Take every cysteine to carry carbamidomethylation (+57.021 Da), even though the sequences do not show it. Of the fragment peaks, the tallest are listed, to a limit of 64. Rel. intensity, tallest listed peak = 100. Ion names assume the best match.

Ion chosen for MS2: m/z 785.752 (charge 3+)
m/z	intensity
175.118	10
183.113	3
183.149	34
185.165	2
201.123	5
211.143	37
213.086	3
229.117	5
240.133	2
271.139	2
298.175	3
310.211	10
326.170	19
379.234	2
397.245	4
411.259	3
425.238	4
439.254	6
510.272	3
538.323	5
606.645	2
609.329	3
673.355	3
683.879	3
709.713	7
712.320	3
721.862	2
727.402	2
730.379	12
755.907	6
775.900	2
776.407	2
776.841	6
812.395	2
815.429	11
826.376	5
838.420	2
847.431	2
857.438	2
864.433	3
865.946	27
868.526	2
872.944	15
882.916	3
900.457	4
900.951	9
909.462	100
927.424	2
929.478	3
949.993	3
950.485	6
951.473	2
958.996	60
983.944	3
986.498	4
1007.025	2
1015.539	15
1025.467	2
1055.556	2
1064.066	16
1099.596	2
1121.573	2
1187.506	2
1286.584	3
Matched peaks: 175.12: y1, 683.88: y11 2+, 755.91: y13 2+, 865.95: y15 2+, 909.46: y16 2+, 959.00: y17 2+, 1015.54: y18 2+, 1064.07: y19 2+, 709.71: y19 3+, 1121.57: y20 2+, 229.12: b2, 326.17: b3, 439.25: b4, 538.32: b5, 929.48: y7-NH3, 986.50: y8-NH3, 775.90: y14-NH3 2+, 857.44: y15-NH3 2+, 900.46: y16-H2O 2+, 900.95: y16-NH3 2+, 949.99: y17-H2O 2+, 950.49: y17-NH3 2+, 1007.03: y18-NH3 2+, 1055.56: y19-NH3 2+, 201.12: a2, 298.18: a3, 411.26: a4, 183.15: internal PL-CO, 211.14: internal PL, 213.09: internal DP, 310.21: internal PLV, 397.25: internal PLVS, 425.24: internal DPLV, 776.41: y14-NH3 2+ 13C
Putative peptide: IDPLVSYGGSHLIGWMLANRR - 99%
PTMs: none
Chemical formula: C106H167N31O28S
Theoretical neutral mass: 2354.2318 Da
Observed mass: 2354.234 Da

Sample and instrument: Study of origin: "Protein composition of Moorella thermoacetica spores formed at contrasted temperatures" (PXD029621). Organism: Moorella thermoacetica ATCC 39073. The enzyme used for digestion was trypsin. How were the spectra acquired? On Exactive Plus, using HCD.